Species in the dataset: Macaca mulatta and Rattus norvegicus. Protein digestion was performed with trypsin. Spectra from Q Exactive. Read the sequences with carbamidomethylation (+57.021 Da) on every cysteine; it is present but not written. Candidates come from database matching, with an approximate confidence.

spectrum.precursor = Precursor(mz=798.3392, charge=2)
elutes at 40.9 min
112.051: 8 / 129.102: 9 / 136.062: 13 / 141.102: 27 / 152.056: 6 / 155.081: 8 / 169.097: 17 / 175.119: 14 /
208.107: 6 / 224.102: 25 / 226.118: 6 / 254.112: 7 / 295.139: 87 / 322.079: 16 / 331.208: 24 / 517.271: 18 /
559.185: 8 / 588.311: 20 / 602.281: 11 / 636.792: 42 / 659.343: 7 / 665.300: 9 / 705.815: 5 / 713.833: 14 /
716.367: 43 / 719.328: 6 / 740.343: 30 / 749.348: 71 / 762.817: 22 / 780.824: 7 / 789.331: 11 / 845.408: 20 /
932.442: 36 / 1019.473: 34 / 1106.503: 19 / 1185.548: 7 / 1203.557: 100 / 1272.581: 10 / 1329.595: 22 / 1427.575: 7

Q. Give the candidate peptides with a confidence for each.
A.
1) APGS[Phospho]PSSSEGAAGEGVR 0.99

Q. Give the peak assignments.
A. 175.12 = y1, 331.21 = y3, 517.27 = y5, 588.31 = y6, 659.34 = y7, 716.37 = y8, 845.41 = y9, 932.44 = y10, 1019.47 = y11, 1106.50 = y12, 1203.56 = y13, 602.28 = y13^2, 1427.58 = y15, 762.82 = y16^2, 169.10 = b2, 226.12 = b3, 1185.55 = y13-H2O, 1272.58 = y14-H3PO4, 636.79 = y14-H3PO4^2, 1329.60 = y15-H3PO4, 665.30 = y15-H3PO4^2, 713.83 = y16-H3PO4^2, 208.11 = b3-H2O, 295.14 = b4-H3PO4, 559.19 = b6-H2O, 141.10 = a2, 749.35 = prec-H3PO4^2, 789.33 = prec-H2O^2, 155.08 = int(PG), 322.08 = int(PGS[Phospho])

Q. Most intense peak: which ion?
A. m/z 1203.557 = y13; the last 13 residues (PSSSEGAAGEGVR), charge 1+.

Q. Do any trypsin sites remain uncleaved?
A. There are none.